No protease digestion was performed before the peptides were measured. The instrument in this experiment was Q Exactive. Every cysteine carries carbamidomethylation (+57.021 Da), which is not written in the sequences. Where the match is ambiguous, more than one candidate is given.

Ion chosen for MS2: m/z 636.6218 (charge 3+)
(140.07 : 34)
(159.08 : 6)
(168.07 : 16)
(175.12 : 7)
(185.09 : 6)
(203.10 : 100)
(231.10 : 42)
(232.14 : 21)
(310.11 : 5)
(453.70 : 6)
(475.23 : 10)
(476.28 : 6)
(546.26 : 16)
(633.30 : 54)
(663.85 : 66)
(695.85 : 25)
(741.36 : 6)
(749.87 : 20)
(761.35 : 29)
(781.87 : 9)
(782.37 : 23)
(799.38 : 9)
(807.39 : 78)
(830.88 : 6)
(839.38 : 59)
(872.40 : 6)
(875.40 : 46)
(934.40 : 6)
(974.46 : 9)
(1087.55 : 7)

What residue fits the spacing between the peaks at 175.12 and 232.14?
The observed gap, 57.02, agrees with the residue mass of glycine (G), 57.02.

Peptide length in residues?
It has 18 residues.

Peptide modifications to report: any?
Yes. To report: oxidation on M6.

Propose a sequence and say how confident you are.
- TEDGDM[+15.9949]RLVNGASANEGR (secure)

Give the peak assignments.
- y1, 175.12
- y2, 232.14
- y4, 475.23
- y5, 546.26
- y6, 633.30
- y8, 761.35
- y9, 875.40
- y10, 974.46
- y11, 1087.55
- y13^2, 695.85
- y15^2, 781.87
- y16^2, 839.38
- b2, 231.10
- b8, 934.40
- y13-64^2, 663.85
- y15-64^2, 749.87
- y16-64^2, 807.39
- a2, 203.10
- int AS, 159.08

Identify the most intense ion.
That's a2 at m/z 203.10, in other words the first 2 residues (TE), charge 1+, minus CO.

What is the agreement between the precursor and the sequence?
m/z calculated: 636.6219. Resulting error: -0.2 ppm.

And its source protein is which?
Galectin-3-binding protein (Lgals3bp, Q07797, Mus musculus), residues 19 to 36.